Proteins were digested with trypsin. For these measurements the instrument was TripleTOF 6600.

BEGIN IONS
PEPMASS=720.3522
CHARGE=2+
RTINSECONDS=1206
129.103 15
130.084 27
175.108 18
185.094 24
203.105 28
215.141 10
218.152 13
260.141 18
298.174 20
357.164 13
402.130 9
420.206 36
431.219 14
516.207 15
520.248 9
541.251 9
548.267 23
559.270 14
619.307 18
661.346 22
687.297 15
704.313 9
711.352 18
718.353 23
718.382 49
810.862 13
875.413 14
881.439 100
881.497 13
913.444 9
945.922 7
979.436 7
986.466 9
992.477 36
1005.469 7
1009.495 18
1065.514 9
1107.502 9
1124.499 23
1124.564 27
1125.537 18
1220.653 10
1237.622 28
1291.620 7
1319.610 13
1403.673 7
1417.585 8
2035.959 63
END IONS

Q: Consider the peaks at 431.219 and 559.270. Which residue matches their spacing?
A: With a residue mass of 128.059, glutamine (Q) matches the gap of 128.051.

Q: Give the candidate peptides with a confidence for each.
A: TTLDQYGIQSDAK [99%]

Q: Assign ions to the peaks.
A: 218.15 is y2, 420.21 is y4, 548.27 is y5, 661.35 is y6, 718.38 is y7, 881.44 is y8, 1009.50 is y9, 1237.62 is y11, 619.31 is y11^2, 203.11 is b2, 431.22 is b4, 559.27 is b5, 129.10 is y1-H2O, 130.08 is y1-NH3, 992.48 is y9-NH3, 1107.50 is y10-NH3, 185.09 is b2-H2O, 298.17 is b3-H2O, 541.25 is b5-H2O, 704.31 is b6-H2O, 875.41 is b8-NH3, 175.11 is a2, 711.35 is precursor-H2O^2, 215.14 is int. TL

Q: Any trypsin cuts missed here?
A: None present.

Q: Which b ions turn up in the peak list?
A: b2, b4 and b5.

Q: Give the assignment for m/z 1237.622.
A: The identity of the m/z 1237.622 peak is y11: the last 11 residues (LDQYGIQSDAK), charge 1+.

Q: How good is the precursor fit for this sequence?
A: Using the theoretical m/z of 720.3543, one obtains an error of -2.9 ppm.